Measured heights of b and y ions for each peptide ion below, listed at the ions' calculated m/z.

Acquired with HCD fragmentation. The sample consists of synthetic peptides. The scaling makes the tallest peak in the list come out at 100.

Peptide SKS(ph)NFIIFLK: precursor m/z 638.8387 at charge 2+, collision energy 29
147.113 71 y1
216.134 100 b2
260.197 50 y2
407.265 84 y3
520.349 49 y4
595.323 15 y9++
633.433 26 y5
644.244 5 b5
757.328 19 b6
780.502 17 y6
870.412 31 b7
894.545 33 y7
1017.481 26 b8
1061.543 52 y8
1130.565 8 b9

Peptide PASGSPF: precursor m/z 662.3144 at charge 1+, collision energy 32
166.086 16 y1
169.097 26 b2
256.129 27 b3
263.139 83 y2
313.151 12 b4
350.171 7 y3
400.183 100 b5
494.225 4 y5
497.235 4 b6

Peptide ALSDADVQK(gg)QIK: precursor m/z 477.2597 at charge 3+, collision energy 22
147.113 5 y1
185.128 15 b2
260.197 2 y2
272.160 1 b3
388.255 2 y3
429.264 4 y6++
486.777 2 y7++
522.296 8 y8++
573.251 2 b6
579.809 6 y9++
585.791 1 b10++
623.325 100 y10++
630.393 6 y4
679.867 8 y11++
758.452 8 y5
857.520 3 y6
972.547 3 y7
1043.584 1 y8

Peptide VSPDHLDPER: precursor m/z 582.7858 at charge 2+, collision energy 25
175.119 4 y1
187.108 5 b2
383.696 8 y6++
401.214 32 y3
441.209 2 y7++
489.736 100 y8++
516.241 5 y4
533.252 24 y9++
536.246 2 b5
629.325 6 y5
649.330 2 b6
764.357 17 b7
766.384 5 y6
978.464 10 y8
990.453 2 b9

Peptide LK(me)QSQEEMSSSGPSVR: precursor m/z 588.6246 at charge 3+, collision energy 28
175.119 5 y1
229.640 16 y4++
256.202 7 b2
258.150 2 y5++
301.666 2 y6++
345.182 1 y7++
361.219 2 y3
364.701 9 b6++
384.261 2 b3
429.222 27 b7++
458.272 36 y4
471.293 3 b4
494.742 6 b8++
515.294 68 y5
538.258 6 b9++
599.351 15 b5
602.326 71 y6
689.358 71 y7
728.394 24 b6
776.390 100 y8
857.436 78 b7
907.430 32 y9
988.477 21 b8
1036.473 5 y10
1075.509 9 b9

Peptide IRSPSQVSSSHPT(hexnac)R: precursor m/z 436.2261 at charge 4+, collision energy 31
175.119 13 y1
270.192 5 b2
271.158 6 b5++
335.188 6 b6++
357.224 21 b3
384.722 4 b7++
541.309 39 b5
669.368 100 b6
713.358 6 y4
1029.532 7 b10

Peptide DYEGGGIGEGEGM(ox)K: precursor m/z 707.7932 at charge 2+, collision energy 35
147.113 16 y1
279.098 72 b2
294.148 12 y2
351.170 40 y3
408.140 12 b3
480.212 8 y4
537.234 40 y5
579.205 12 b6
666.276 12 y6
723.298 100 y7
836.382 16 y8
893.403 20 y9
950.425 16 y10
1007.446 56 y11
1136.489 16 y12

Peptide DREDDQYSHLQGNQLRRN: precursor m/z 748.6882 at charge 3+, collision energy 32
133.061 2 y1
272.135 15 b2
289.162 7 y2
343.706 5 y5++
401.178 7 b3
429.239 7 y7++
493.268 7 y8++
516.205 49 b4
549.810 10 y9++
573.726 29 b9++
618.339 10 y10++
630.268 12 b10++
631.232 81 b5
661.855 12 y11++
694.297 12 b11++
759.290 5 b6
807.416 100 y13++
857.470 5 y7
864.930 44 y14++
978.451 17 b16++
986.965 27 y16++
1009.386 20 b8
1146.445 5 b9

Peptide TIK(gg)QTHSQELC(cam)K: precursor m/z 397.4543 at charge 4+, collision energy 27
147.113 35 y1
215.139 66 b2
229.142 15 b3++
307.143 100 y2
420.228 69 y3
451.213 25 y7++
457.277 8 b3
458.226 72 y10+++
495.921 25 y11+++
501.737 64 y8++
519.770 7 b8++
549.270 40 y4
565.767 33 y9++
677.329 13 y5
686.836 9 y10++
764.361 68 y6
901.420 22 y7
1002.467 10 y8